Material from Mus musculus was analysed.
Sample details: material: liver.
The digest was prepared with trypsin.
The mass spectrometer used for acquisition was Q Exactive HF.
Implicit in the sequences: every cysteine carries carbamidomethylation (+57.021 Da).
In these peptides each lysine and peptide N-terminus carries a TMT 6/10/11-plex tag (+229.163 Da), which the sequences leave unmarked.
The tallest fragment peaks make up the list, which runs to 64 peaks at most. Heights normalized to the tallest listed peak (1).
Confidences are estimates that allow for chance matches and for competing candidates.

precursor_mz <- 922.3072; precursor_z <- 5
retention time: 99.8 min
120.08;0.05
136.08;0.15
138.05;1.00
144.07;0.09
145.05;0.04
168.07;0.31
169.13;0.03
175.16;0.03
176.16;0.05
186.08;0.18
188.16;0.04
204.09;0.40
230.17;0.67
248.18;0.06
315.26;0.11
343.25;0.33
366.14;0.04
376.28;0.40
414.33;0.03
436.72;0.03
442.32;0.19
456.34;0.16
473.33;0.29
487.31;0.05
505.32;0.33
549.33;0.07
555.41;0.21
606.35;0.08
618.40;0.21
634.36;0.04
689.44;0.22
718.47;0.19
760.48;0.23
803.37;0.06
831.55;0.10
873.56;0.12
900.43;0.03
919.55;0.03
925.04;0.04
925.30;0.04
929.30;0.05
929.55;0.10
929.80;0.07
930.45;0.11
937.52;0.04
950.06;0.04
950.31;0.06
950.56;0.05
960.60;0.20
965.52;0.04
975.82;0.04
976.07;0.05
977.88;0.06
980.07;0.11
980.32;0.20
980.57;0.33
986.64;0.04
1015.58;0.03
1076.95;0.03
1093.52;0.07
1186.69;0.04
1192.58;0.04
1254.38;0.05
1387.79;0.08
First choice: LVLYLEHNLEKNSTKEEILAALEK, glycosylated (about 892 Da of glycan, composition uncertain), taking the precursor as the M+1 isotope peak
P(correct): 0.90
Other candidates: none
Precursor neutral mass: 4606.500 Da
Peak identities: 136.08 immonium Y; 138.05 HexNAc fragment; 144.07 HexNAc fragment; 168.07 HexNAc-2H2O; 186.08 HexNAc-H2O; 204.09 HexNAc; 230.17 intact tag; 315.26 a1; 343.25 b1; 366.14 HexHexNAc; 376.28 y1; 414.33 a2; 442.32 b2; 487.31 y2-H2O; 505.32 y2; 549.33 b7^2; 555.41 b3; 606.35 b8^2; 618.40 y3; 689.44 y4; 718.47 b4; 760.48 y5; 831.55 b5; 873.56 y6; 929.30 Y0^4; 929.55 Y0^4 isotope; 929.80 Y0^4 2nd isotope; 960.60 b6; 980.07 Y1^4; 980.32 Y1^4 isotope; 980.57 Y1^4 2nd isotope; 986.64 y7